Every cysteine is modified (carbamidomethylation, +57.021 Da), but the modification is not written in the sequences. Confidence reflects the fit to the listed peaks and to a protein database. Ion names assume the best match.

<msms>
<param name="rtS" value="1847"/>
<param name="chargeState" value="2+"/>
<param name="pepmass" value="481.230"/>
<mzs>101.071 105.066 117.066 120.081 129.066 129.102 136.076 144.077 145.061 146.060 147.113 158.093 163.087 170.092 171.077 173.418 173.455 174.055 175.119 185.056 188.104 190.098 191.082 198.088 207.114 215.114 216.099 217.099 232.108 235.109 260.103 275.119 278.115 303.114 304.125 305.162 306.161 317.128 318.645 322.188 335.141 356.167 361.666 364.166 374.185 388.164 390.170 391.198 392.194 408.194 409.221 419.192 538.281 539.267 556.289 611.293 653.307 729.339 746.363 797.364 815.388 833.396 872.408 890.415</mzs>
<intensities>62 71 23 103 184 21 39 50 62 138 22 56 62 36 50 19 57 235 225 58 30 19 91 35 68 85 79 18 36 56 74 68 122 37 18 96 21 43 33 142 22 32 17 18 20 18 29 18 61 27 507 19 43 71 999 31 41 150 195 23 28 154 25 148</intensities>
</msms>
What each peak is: y1 +R = 175.119; y2 +F = 322.188; y3 +S = 409.221; y4 +F = 556.289; y5 +W(+3.99) = 746.363; y6 +S = 833.396; y7 +G = 890.415; b2 +AG = 129.066; b3 +S = 216.099; y1-17 = 158.093; y2-17 = 305.162; y3-17 = 392.194; y4-18 = 538.281; y4-17 = 539.267; y5-17 = 729.339; y6-18 = 815.388; y6-18^2 = 408.194; y7-18 = 872.408; b3-18 = 198.088; b4-18 = 388.164; a2 = 101.071; a3 = 188.104; int. GS-28 = 117.066; int. GS = 145.061; int. FS-28 = 207.114; int. FS-18 = 217.099; int. FS = 235.109; int. SW(+3.99)-18 = 260.103; int. SW(+3.99) = 278.115; imm. F = 120.081
Best hit: AGSW(+3.99)FSFR
Confidence in the match: probable, 90%
Other possibilities: nothing close
Chemical formula: C45H60N12O12 | Theoretical neutral mass: 960.4454 Da | Share of listed intensity explained: 71% | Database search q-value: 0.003 | Source protein: Protein RecA (recA, Q8RFY0) | Position in protein: 301-308 | Protein's organism: Fusobacterium nucleatum | Measured neutral mass: 960.445 Da

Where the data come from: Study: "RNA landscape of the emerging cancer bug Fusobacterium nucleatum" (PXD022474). The sample was sourced from Fusobacterium nucleatum subsp. nucleatum ATCC 23726. Conditions of this sample: strain: ATCC 23726. Digestion protease: trypsin. The measurements used Orbitrap Fusion as the mass spectrometer and HCD for fragmentation.